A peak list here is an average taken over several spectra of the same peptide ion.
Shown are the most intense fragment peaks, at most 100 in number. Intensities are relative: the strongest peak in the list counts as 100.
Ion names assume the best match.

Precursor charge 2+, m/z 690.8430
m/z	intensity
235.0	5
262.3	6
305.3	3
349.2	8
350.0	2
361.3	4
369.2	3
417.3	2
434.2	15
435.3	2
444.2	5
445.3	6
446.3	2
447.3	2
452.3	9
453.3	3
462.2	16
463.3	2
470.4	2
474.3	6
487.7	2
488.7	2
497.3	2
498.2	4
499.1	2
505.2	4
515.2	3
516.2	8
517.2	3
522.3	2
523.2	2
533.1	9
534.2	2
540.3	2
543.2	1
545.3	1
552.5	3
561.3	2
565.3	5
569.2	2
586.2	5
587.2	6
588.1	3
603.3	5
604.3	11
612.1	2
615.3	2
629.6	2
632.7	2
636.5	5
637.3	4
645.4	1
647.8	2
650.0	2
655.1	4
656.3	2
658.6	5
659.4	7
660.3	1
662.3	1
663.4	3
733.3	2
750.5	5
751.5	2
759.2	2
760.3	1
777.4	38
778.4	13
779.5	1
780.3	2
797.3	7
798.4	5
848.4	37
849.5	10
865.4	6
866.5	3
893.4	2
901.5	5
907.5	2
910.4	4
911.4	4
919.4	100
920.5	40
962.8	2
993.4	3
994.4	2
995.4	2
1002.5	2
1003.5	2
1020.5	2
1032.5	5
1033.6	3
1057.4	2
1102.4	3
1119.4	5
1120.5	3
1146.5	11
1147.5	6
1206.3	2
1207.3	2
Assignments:
262.3: y2+
361.3: y3+
474.3: y4+
603.3: y5+
777.4: y7+
848.4: y8+
919.4: y9+
1032.5: y10+
1146.5: y11+
235.0: b2+
349.2: b3+
462.2: b4+
533.1: b5+
604.3: b6+
907.5: b9+
1119.4: b11+
901.5: y9-H2O+
444.2: b4-H2O+
445.3: b4-NH3+
515.2: b5-H2O+
516.2: b5-NH3+
587.2: b6-NH3+
1002.5: b10-H2O+
434.2: a4+
505.2: a5+
446.3: b4-NH3+ 13C
463.3: b4+ 13C
517.2: b5-NH3+ 13C
534.2: b5+ 13C
588.1: b6-NH3+ 13C
849.5: y8+ 13C
920.5: y9+ 13C
1033.6: y10+ 13C
1120.5: b11+ 13C
1147.5: y11+ 13C
Match: SM[+15.9949]NIAASSELVSR, 99%
Mods: oxidation on M2
Molecular formula: C55H97N17O22S
Monoisotopic mass: 1379.6715 Da
Explained intensity: 68%
Bonds covered: 9 of 12
Organism: Escherichia coli
Order taken from the database: S1-M2, S12-R13

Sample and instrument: The sample material stems from Escherichia coli. Fragmentation = CID. Fragments were measured at unit resolution, so match them within 0.5 m/z.